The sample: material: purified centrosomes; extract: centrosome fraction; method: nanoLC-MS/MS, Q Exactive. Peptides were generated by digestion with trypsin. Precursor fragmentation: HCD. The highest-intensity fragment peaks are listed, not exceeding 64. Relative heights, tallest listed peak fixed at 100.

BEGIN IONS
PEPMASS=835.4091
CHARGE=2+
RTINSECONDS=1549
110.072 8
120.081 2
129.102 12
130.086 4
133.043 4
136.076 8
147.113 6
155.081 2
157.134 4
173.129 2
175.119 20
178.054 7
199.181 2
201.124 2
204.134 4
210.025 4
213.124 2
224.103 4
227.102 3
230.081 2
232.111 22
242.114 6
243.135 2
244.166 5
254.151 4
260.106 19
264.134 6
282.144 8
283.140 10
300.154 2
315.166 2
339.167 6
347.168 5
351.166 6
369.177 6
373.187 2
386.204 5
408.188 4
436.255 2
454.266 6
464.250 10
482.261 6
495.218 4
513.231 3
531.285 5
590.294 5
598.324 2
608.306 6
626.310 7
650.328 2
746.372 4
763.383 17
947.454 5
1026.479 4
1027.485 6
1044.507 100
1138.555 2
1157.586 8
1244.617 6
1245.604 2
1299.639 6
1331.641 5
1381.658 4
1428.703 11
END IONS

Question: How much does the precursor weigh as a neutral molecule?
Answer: Taking the proton mass 1.00728 off the m/z and then multiplying by 2 gives 1668.804 Da.

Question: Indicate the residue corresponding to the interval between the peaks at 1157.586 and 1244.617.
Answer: Between the peaks lies a gap of 87.031, matching serine (S), for which the residue mass is 87.032.

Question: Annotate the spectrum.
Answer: 1044.507 -> y10; 175.119 -> y1; 763.383 -> y15^2; 1428.703 -> y14; 282.144 -> PPS internal; 1157.586 -> y11; 626.310 -> b7; 264.134 -> PPS-18 internal; 1244.617 -> y12; 369.177 -> PPSS internal; 1027.485 -> y10-17; 608.306 -> b7-18; 339.167 -> b4; 242.114 -> b3; 482.261 -> PPSSI internal; 947.454 -> y9; 1331.641 -> y13; 531.285 -> y5; 347.168 -> y3; 495.218 -> b6-18; 1026.479 -> y10-18; 746.372 -> y7; 224.103 -> b3-18; 408.188 -> b5-18; 513.231 -> b6; 201.124 -> SI internal; 173.129 -> SI-28 internal; 155.081 -> GP internal

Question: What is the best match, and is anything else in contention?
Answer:
  SGPPSSIPSNSQALGDR: 99%

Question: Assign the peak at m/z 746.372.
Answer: Ion y7 is the peak at m/z 746.372: the last 7 residues (SQALGDR), charge 1+.

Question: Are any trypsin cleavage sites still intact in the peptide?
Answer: None present.

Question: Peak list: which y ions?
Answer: y1, y3, y5, y7, y9, y10, y11, y12, y13, y14 and y15.